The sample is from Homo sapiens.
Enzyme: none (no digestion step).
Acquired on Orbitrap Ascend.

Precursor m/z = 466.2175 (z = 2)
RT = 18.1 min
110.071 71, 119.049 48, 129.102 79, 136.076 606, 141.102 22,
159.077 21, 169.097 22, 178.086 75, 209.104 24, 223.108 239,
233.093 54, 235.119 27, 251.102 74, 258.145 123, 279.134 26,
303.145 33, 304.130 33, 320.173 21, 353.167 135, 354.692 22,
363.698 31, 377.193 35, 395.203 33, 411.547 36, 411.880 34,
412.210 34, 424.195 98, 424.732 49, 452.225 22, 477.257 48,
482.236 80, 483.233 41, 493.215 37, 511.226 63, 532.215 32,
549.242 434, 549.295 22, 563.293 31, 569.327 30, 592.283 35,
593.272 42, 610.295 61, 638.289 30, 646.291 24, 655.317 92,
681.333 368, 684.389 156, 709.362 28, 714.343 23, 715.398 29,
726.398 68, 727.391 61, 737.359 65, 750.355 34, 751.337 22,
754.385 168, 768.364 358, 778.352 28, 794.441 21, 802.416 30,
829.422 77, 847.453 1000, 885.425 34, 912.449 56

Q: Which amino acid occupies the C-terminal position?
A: A, alanine.

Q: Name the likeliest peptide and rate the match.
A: YSAQSHPAA
Certainty: 99%
Next best: n/a

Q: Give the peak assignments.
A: immonium Y = 136.08; y7+ = 681.33; y8+ = 768.36; a2+ = 223.11; y3+ = 258.15; internal AQSH = 424.20; y5+ = 482.24; b2+ = 251.10; immonium H = 110.07; y6+ = 610.30; b2-H2O+ = 233.09; y6-NH3+ = 593.27; y6-H2O+ = 592.28; y4-H2O+ = 377.19; y8-H2O+ = 750.36; y4+ = 395.20; b3-H2O+ = 304.13; y8-NH3+ = 751.34

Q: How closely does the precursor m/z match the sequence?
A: The error is +1.0 ppm, given a calculated m/z of 466.2170.

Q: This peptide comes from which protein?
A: Sorbin and SH3 domain-containing protein 2 (SORBS2, O94875), residues 133 to 141.

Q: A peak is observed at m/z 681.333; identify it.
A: m/z 681.333 corresponds to y7+, i.e. the last 7 residues (AQSHPAA), charge 1+.